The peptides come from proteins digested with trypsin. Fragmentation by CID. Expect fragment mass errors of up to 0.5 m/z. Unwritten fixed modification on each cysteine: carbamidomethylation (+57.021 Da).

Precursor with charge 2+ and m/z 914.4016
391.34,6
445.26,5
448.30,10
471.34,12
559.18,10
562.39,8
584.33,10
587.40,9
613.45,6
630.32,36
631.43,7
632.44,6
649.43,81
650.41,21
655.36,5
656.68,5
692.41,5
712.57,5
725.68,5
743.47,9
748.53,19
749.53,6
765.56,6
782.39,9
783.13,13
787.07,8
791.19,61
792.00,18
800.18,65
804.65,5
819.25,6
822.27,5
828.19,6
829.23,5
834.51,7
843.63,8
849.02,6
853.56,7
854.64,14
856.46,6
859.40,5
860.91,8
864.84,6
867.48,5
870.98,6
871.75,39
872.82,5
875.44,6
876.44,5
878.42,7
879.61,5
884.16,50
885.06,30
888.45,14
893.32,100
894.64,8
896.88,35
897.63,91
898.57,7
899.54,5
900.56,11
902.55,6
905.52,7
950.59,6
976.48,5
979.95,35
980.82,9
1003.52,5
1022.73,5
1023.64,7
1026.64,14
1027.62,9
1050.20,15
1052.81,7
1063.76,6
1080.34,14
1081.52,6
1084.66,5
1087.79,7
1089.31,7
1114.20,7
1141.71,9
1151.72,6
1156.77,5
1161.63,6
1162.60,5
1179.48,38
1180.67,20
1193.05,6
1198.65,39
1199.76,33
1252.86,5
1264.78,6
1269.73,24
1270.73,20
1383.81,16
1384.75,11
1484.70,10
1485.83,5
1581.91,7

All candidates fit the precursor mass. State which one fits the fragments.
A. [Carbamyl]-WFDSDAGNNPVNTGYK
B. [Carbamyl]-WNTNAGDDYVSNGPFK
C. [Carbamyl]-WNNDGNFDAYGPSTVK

The answer is B, [Carbamyl]-WNTNAGDDYVSNGPFK. Compare the matched b and y ions: 5 for A, 18 for B and 6 for C.

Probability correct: 85%
Fragment matches: 391.34 = y3+, 445.26 = b3+, 448.30 = y4+, 559.18 = b4+, 562.39 = y5+, 613.45 = b5-NH3+, 630.32 = b5+, 649.43 = y6+, 650.41 = y6+ iso1, 692.41 = y13++, 748.53 = y7+, 749.53 = y7+ iso1, 800.18 = y15++, 905.52 = parent-H2O++, 1026.64 = y9+, 1027.62 = y9+ iso1, 1141.71 = y10+, 1161.63 = b10-H2O+, 1179.48 = b10+, 1198.65 = y11+, 1199.76 = y11+ iso1, 1269.73 = y12+, 1270.73 = y12+ iso1, 1383.81 = y13+, 1384.75 = y13+ iso1, 1484.70 = y14+, 1485.83 = y14+ iso1